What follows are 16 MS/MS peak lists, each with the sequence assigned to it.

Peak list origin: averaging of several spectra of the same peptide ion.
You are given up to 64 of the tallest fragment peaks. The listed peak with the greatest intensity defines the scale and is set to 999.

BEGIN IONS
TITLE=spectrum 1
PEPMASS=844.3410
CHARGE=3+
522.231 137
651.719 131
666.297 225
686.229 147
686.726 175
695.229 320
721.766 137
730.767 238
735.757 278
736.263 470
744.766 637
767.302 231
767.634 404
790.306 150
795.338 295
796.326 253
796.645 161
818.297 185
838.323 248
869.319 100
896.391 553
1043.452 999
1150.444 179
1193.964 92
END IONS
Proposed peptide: GSSPDC[Carbamidomethyl]THC[Carbamidomethyl]GENSVFTEEDFQK, probability 0.90
Mods: carbamidomethylation on C6 and carbamidomethylation on C9
Chemical formula: C103H151N29O42S2
Interpreted peaks:
522.231,y8²⁺
651.719,b12²⁺
666.297,y5
686.229,b13-H2O²⁺
686.726,b13-NH3²⁺
695.229,b13²⁺
735.757,b14-H2O²⁺
736.263,b14-NH3²⁺
744.766,b14²⁺
767.302,y19³⁺
767.634,y19³⁺ iso1
795.338,y6
818.297,b15²⁺
838.323,p-H2O³⁺
896.391,y7
1043.452,y8
1150.444,y19²⁺
1193.964,y20²⁺

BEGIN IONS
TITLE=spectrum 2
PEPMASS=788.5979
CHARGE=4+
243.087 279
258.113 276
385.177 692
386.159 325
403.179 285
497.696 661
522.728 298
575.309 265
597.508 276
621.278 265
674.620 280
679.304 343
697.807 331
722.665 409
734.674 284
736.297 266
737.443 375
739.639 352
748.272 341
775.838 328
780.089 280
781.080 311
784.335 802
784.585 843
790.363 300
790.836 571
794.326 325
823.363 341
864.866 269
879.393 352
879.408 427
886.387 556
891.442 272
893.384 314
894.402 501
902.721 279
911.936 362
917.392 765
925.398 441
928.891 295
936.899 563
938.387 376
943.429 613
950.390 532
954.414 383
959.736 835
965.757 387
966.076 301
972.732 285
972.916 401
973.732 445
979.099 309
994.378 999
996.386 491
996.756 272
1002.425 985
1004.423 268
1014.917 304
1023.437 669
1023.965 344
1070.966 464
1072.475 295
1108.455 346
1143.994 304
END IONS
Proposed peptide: FAC[Carbamidomethyl]NKDEELTANYLLDHGHEFDEQQQ, probability 0.90
Mods: carbamidomethylation on C3
Chemical formula: C135H195N37O49S
Interpreted peaks:
385.177,y3-H2O
386.159,y3-NH3
403.179,y3
497.696,b8²⁺
621.278,b5
736.297,b6
784.335,p-NH3⁴⁺
784.585,p-NH3⁴⁺ iso1
794.326,y6
936.899,y15²⁺
959.736,b24³⁺
994.378,b8
1002.425,b25³⁺
1070.966,y18-NH3²⁺
1143.994,y19²⁺

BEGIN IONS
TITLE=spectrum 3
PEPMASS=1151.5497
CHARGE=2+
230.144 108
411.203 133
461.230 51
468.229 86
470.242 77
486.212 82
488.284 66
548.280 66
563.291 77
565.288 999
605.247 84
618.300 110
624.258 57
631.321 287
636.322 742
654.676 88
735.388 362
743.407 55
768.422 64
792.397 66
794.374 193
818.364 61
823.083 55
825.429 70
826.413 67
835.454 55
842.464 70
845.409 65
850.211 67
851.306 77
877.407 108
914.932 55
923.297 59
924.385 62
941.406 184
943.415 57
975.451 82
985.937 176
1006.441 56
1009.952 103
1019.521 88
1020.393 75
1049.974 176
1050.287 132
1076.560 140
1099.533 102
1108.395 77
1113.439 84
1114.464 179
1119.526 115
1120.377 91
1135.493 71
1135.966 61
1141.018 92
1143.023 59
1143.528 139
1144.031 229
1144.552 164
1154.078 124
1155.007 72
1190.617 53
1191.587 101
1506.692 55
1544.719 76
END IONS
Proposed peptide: GFQQGLYM[Oxidation]GNGGGANVVAPGYTK, probability 0.99
Mods: oxidation on M8
Chemical formula: C101H152N28O32S
Interpreted peaks:
230.144,y2-H2O
411.203,y3
461.230,b4
468.229,y4
548.280,y5-NH3
565.288,y5
618.300,y6-H2O
631.321,b6
636.322,y6
735.388,y7
794.374,b7
877.407,b8-CH4SO
924.385,b8-NH3
941.406,b8
1019.521,y10
1076.560,y11
1119.526,p-CH4SO²⁺
1143.023,p-NH3²⁺
1143.528,p-NH3²⁺ iso1
1144.031,p-NH3²⁺ iso2
1190.617,y13

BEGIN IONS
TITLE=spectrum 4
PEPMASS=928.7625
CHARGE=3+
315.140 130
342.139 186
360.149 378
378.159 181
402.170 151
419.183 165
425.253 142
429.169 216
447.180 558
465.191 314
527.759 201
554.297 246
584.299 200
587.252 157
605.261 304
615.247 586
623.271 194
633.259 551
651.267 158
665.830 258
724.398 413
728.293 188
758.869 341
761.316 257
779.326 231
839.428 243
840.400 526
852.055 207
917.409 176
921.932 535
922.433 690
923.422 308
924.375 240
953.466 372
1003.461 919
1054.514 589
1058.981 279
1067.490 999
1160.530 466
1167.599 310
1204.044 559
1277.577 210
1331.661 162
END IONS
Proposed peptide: ETFSWQYYYWYLTNDGIEHLR, probability 0.99
Mods: none
Chemical formula: C133H174N30O37
Interpreted peaks:
315.140,int. WQ
360.149,b3-H2O
378.159,b3
402.170,int. SWQ
425.253,y3
447.180,b4-H2O
465.191,b4
527.759,y9²⁺
554.297,y4
584.299,y10²⁺
623.271,a5
633.259,b5-H2O
651.267,b5
665.830,y11²⁺
724.398,y6
758.869,y12²⁺
761.316,b6-H2O
779.326,b6
839.428,y7
840.400,y13²⁺
852.055,y19³⁺
921.932,y14²⁺
922.433,y14²⁺ iso1
924.375,b7-H2O
953.466,y8
1003.461,y15²⁺
1054.514,y9
1058.981,y16-NH3²⁺
1067.490,y16²⁺
1160.530,y17²⁺
1167.599,y10
1204.044,y18²⁺
1277.577,y19²⁺

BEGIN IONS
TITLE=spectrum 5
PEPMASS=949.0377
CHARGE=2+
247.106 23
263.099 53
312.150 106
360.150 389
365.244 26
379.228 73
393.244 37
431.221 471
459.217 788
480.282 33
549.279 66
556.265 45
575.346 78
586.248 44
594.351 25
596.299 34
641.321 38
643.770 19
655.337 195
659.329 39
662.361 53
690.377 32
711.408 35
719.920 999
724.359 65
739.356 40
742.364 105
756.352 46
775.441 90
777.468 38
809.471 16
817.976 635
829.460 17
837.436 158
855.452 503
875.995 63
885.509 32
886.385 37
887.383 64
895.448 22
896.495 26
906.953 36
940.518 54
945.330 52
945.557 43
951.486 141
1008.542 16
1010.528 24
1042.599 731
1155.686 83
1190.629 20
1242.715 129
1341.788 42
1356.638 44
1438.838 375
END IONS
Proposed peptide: FDPVPVSIPGILITDVSK, probability 0.99
Mods: none
Chemical formula: C89H145N19O26
Interpreted peaks:
263.099,b2
312.150,int. DPV
360.150,b3
393.244,int. PVPV
431.221,a4
459.217,b4
480.282,int. PVPVS
549.279,y5
556.265,b5
655.337,b6
662.361,y6
711.408,y14-NH3²⁺
719.920,y14²⁺
724.359,b7-H2O
742.364,b7
775.441,y7
809.471,y16-NH3²⁺
817.976,y16²⁺
837.436,b8-H2O
855.452,b8
940.518,p-NH3²⁺
945.557,y9
1042.599,y10
1155.686,y11
1242.715,y12
1341.788,y13
1438.838,y14

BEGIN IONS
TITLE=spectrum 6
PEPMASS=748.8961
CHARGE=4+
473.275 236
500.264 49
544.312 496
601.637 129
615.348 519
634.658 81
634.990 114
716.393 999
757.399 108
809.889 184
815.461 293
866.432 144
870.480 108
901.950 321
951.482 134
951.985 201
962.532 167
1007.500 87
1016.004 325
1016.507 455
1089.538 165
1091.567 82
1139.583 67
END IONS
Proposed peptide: EKEIGSLIFDKDDQLAVEFVTAAANIR, probability 0.99
Mods: none
Chemical formula: C133H214N34O44
Interpreted peaks:
473.275,y4
500.264,b4
544.312,y5
601.637,b16³⁺
615.348,y6
634.658,b17³⁺
634.990,b17³⁺ iso1
716.393,y7
757.399,b7
809.889,b14²⁺
815.461,y8
866.432,b15²⁺
870.480,b8
901.950,b16²⁺
951.482,b17²⁺
951.985,b17²⁺ iso1
962.532,y9
1016.004,b18²⁺
1016.507,b18²⁺ iso1
1089.538,b19²⁺
1091.567,y10

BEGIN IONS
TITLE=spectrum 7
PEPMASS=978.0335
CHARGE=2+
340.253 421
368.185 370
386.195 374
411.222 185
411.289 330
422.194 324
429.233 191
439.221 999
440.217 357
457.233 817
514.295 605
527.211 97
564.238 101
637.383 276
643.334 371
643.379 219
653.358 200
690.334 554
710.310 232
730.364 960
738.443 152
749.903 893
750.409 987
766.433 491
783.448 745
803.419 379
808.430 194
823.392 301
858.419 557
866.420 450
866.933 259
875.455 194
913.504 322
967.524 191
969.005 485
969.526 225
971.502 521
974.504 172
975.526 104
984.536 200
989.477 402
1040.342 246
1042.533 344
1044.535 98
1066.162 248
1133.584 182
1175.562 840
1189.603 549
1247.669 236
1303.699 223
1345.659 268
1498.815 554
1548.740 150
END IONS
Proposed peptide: GNLTAPVIFALQSEPELR, probability 0.99
Mods: none
Chemical formula: C88H143N23O27
Interpreted peaks:
368.185,b4-H2O
386.195,b4
429.233,a5
439.221,b5-H2O
440.217,b5-NH3
457.233,b5
514.295,y4
643.334,y5
653.358,b7
730.364,y6
738.443,a8
749.903,y13²⁺
750.409,y13²⁺ iso1
766.433,b8
858.419,y7
913.504,b9
967.524,b10-NH3
969.005,p-H2O²⁺
969.526,p-NH3²⁺
971.502,y8
984.536,b10
1042.533,y9
1189.603,y10
1498.815,y13

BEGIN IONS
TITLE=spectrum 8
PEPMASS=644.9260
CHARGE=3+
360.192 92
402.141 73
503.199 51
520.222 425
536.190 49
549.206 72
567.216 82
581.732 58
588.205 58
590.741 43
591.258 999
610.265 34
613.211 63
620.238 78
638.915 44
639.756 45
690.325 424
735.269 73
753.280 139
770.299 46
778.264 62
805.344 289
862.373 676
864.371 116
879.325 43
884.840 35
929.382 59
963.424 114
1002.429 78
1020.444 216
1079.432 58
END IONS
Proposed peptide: FSC[Carbamidomethyl]ATADC[Carbamidomethyl]GTGDVAC[Carbamidomethyl]QGR, probability 0.99
Mods: carbamidomethylation on C3, carbamidomethylation on C8 and carbamidomethylation on C15
Chemical formula: C74H117N25O30S3
Interpreted peaks:
360.192,y3
503.199,y4-NH3
520.222,y4
549.206,b5-H2O
567.216,b5
581.732,y11-H2O²⁺
590.741,y11²⁺
591.258,y5
620.238,b6-H2O
638.915,p-H2O³⁺
690.325,y6
735.269,b7-H2O
753.280,b7
805.344,y7
862.373,y8
884.840,y17-NH3²⁺
963.424,y9
1002.429,y10-H2O
1020.444,y10

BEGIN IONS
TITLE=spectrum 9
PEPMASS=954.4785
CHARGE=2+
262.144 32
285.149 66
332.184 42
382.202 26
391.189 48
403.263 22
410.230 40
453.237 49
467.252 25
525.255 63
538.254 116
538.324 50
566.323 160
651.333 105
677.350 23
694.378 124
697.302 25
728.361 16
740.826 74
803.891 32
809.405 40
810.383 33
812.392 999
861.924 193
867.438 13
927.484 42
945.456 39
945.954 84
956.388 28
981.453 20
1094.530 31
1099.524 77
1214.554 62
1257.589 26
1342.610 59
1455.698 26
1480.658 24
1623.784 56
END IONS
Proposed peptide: GQVPALQDGDLYLFESR, probability 0.99
Mods: none
Chemical formula: C85H130N22O28
Interpreted peaks:
262.144,y2
285.149,b3
382.202,b4
391.189,y3
410.230,int. PALQ
453.237,b5
525.255,int. PALQD
538.254,y4
538.324,a6
566.323,b6
651.333,y5
677.350,b7-NH3
694.378,b7
728.361,y12²⁺
803.891,y14-NH3²⁺
809.405,b8
812.392,y14²⁺
861.924,y15²⁺
927.484,y7
945.456,p-H2O²⁺
945.954,p-NH3²⁺
981.453,b10
1094.530,b11
1099.524,y9
1214.554,y10
1257.589,b12
1342.610,y11
1455.698,y12
1623.784,y14

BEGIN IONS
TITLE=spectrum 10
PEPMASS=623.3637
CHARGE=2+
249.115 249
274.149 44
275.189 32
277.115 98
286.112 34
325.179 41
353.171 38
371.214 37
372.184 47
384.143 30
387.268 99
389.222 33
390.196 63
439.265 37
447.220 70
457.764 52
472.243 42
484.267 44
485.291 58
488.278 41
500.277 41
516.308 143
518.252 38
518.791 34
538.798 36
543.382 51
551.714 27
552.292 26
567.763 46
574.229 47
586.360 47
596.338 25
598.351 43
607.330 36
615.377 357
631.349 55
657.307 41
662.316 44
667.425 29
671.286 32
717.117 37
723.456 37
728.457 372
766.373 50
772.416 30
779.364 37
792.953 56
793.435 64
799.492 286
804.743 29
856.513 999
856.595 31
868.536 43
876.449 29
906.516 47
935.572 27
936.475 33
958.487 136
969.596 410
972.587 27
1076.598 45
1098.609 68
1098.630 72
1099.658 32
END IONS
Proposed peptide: FEIGALVELVR, probability 0.99
Mods: none
Chemical formula: C58H96N14O16
Interpreted peaks:
249.115,a2
277.115,b2
372.184,b3-H2O
387.268,y3
390.196,b3
447.220,b4
485.291,y9²⁺
516.308,y4
518.252,b5
598.351,y5-NH3
615.377,y5
631.349,b6
728.457,y6
799.492,y7
856.513,y8
969.596,y9
1098.630,y10

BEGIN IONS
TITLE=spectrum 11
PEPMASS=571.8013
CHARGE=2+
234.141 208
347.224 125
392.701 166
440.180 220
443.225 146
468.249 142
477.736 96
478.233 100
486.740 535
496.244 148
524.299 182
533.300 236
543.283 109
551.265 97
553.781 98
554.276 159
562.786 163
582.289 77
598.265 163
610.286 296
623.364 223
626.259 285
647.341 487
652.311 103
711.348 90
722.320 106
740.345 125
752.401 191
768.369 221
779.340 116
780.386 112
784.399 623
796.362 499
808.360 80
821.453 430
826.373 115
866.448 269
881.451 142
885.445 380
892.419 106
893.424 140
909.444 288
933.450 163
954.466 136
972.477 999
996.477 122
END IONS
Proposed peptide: GISTHNWLSK, probability 0.99
Mods: none
Chemical formula: C51H79N15O15
Interpreted peaks:
234.141,y2
347.224,y3
392.701,y6²⁺
440.180,int. STHN
443.225,y7²⁺
468.249,a5
477.736,y8-H2O²⁺
478.233,b5-H2O
486.740,y8²⁺
496.244,b5
533.300,y4
543.283,y9²⁺
551.265,int. HNWL
562.786,p-H2O²⁺
582.289,a6
610.286,b6
647.341,y5
768.369,a7
779.340,b7-NH3
784.399,y6
796.362,b7
881.451,a8
885.445,y7
892.419,b8-NH3
909.444,b8
954.466,y8-H2O
972.477,y8
996.477,b9

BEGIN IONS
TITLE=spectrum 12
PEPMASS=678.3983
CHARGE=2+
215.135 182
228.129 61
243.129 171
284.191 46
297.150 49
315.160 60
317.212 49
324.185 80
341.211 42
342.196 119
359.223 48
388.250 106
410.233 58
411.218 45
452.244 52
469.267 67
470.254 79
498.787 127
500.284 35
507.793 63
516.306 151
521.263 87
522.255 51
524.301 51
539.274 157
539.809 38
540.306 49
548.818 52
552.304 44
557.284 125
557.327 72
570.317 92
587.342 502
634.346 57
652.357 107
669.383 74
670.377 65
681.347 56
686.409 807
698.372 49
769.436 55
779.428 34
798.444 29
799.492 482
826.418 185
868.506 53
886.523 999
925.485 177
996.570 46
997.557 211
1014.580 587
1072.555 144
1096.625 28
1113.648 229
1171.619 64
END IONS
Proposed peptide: EIVQSIVAQAVAK, probability 0.99
Mods: none
Chemical formula: C60H106N16O19
Interpreted peaks:
215.135,a2
228.129,int. VQ
243.129,b2
284.191,int. IVA
297.150,int. VQS-H2O
315.160,int. VQS
317.212,y3
324.185,b3-H2O
341.211,int. IVQ
342.196,b3
388.250,y4
452.244,b4-H2O
470.254,b4
498.787,y10-H2O²⁺
507.793,y10²⁺
516.306,y5
539.274,b5-H2O
548.818,y11-NH3²⁺
557.284,b5
557.327,y11²⁺
570.317,y6-NH3
587.342,y6
652.357,b6-H2O
669.383,p-H2O²⁺
686.409,y7
769.436,b7
799.492,y8
868.506,y9-H2O
886.523,y9
996.570,y10-H2O
997.557,y10-NH3
1014.580,y10
1096.625,y11-NH3
1113.648,y11

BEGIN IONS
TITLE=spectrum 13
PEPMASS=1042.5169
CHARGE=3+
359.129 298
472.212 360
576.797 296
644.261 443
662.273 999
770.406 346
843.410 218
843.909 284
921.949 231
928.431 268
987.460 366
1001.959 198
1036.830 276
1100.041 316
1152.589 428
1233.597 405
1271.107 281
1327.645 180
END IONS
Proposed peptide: DWGLIDEVIENRPASFMPDGIGGGLDVPR, probability 0.90
Mods: none
Chemical formula: C138H213N37O44S
Interpreted peaks:
359.129,b3
472.212,b4
576.797,y12²⁺
770.406,y8
843.410,y17²⁺
843.909,y17²⁺ iso1
921.949,b16²⁺
928.431,b8
987.460,b17²⁺
1036.830,p-NH3³⁺
1152.589,y12
1271.107,y24²⁺
1327.645,y25²⁺

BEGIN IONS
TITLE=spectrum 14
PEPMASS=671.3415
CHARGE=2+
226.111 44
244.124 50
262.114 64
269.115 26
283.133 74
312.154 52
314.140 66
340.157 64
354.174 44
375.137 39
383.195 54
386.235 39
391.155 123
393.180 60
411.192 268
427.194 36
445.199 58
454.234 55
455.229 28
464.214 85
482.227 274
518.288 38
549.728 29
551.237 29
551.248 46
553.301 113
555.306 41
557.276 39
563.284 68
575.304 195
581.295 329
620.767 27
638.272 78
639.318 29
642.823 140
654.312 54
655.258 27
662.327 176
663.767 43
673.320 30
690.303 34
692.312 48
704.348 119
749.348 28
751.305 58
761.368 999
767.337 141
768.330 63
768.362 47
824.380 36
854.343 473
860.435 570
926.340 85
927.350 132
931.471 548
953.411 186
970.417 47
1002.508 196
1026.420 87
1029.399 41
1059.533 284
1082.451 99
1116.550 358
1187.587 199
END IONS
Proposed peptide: GPAGGAAVGEGTLER, probability 0.99
Mods: none
Chemical formula: C55H92N18O21
Interpreted peaks:
226.111,int. PAG
283.133,b4
340.157,b5
354.174,int. PAGGA
383.195,a6
393.180,b6-H2O
411.192,b6
454.234,a7
455.229,a7 iso1
464.214,b7-H2O
482.227,b7
518.288,y4
553.301,a8
563.284,b8-H2O
575.304,y5
581.295,b8
642.823,y14²⁺
662.327,p-H2O²⁺
704.348,y6
749.348,b10-H2O
761.368,y7
824.380,b11
860.435,y8
931.471,y9
1002.508,y10
1059.533,y11
1116.550,y12
1187.587,y13

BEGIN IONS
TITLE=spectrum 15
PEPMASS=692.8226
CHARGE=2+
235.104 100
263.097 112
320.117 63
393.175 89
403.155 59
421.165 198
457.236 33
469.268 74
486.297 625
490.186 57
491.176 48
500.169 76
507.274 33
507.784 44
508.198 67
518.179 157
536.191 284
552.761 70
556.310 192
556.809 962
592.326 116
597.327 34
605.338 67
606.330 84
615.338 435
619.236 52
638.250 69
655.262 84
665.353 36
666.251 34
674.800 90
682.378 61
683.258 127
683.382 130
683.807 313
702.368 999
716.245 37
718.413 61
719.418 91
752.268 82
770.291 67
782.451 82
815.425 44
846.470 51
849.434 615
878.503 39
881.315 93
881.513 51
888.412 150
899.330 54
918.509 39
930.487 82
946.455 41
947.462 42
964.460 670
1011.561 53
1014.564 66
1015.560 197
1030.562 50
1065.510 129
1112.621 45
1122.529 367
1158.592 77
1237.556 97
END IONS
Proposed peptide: FDGTDFSEPLTR, probability 0.99
Mods: none
Chemical formula: C61H89N15O22
Interpreted peaks:
235.104,a2
263.097,b2
320.117,b3
393.175,a4
403.155,b4-H2O
421.165,b4
469.268,y4-NH3
486.297,y4
508.198,a5
518.179,b5-H2O
536.191,b5
552.761,y10-H2O²⁺
597.327,y5-H2O
615.338,y5
655.262,a6
683.258,b6
683.807,p-H2O²⁺
702.368,y6
770.291,b7
849.434,y7
881.315,b8-H2O
899.330,b8
946.455,y8-H2O
947.462,y8-H2O iso1
964.460,y8
1065.510,y9
1122.529,y10
1237.556,y11

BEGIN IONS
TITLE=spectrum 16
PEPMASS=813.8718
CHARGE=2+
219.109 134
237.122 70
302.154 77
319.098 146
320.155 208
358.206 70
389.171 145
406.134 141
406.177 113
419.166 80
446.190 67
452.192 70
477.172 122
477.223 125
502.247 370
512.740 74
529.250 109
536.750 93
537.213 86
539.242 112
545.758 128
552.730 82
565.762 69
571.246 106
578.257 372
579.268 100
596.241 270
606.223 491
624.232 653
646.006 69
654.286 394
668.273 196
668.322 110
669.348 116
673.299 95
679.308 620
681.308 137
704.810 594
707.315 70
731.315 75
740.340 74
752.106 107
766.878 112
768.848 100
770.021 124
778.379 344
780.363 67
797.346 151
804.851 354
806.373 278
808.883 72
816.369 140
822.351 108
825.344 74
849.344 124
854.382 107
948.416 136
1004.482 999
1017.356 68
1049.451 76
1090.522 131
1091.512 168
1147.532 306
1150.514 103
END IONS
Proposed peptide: FATC[Carbamidomethyl]GSPQVTTAC[Carbamidomethyl]AR, probability 0.99
Mods: carbamidomethylation on C4 and carbamidomethylation on C13
Chemical formula: C66H107N21O23S2
Interpreted peaks:
219.109,b2
302.154,b3-H2O
319.098,int. TC[Carbamidomethyl]G
320.155,b3
406.134,int. TC[Carbamidomethyl]GS
406.177,y3
477.223,y4
502.247,y9²⁺
536.750,y10-H2O²⁺
537.213,b5
545.758,y10²⁺
565.762,y11-NH3²⁺
578.257,y5
579.268,y5 iso1
596.241,a6
606.223,b6-H2O
624.232,b6
654.286,y12²⁺
679.308,y6
704.810,y13²⁺
731.315,y14-H2O²⁺
740.340,y14²⁺
778.379,y7
804.851,p-H2O²⁺
849.344,b8
948.416,b9
1049.451,b10
1090.522,y10
1091.512,y10 iso1
1147.532,y11
1150.514,b11

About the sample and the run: Species of origin: Zea mays. Fragmentation by CID.